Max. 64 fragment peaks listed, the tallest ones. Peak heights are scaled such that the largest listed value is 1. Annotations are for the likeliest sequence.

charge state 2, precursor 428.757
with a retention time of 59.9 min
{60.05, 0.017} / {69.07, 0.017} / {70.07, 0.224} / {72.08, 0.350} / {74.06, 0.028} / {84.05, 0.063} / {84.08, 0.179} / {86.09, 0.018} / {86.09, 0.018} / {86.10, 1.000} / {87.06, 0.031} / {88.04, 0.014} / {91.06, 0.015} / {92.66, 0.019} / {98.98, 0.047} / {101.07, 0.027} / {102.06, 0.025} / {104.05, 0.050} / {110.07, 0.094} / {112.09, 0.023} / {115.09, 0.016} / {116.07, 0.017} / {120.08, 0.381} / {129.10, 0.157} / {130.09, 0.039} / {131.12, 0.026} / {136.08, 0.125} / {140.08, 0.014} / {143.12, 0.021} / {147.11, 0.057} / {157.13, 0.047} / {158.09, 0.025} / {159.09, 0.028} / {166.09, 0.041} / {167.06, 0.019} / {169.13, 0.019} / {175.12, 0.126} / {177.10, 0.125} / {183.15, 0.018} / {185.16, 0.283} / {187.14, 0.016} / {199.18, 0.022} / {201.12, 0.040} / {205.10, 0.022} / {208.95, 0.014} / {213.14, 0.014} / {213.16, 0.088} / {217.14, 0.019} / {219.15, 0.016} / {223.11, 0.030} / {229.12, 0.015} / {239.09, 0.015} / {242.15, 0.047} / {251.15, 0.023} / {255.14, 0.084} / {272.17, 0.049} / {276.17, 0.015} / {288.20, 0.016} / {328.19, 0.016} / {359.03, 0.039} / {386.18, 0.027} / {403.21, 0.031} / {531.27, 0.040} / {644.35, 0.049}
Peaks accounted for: 175.12 y1+ +R; 272.17 y2+ +P; 403.21 y3+ +M; 531.27 y4+ +Q; 644.35 y5+ +L; 213.16 b2+ +LV; 158.09 y1-NH3+; 255.14 y2-NH3+; 386.18 y3-NH3+; 185.16 a2+; 242.15 internal LQ; 70.07 imm. P; 72.08 imm. V; 84.05 imm. Q-NH3; 86.10 imm. L/I; 101.07 imm. Q; 104.05 imm. M; 112.09 imm. R-NH3
Assignment: LVLQMPR [98%]
Explained intensity: 56%
Cleavages seen: 5 of 6
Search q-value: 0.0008
Protein's organism: Homo sapiens
Neutral mass: 855.499 Da
Order taken from the database: L1-V2

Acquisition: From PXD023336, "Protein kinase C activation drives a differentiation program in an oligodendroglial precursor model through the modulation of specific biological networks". Sample from Homo sapiens. Protein cleavage by trypsin. Fragment spectra were generated by HCD and measured on Q Exactive.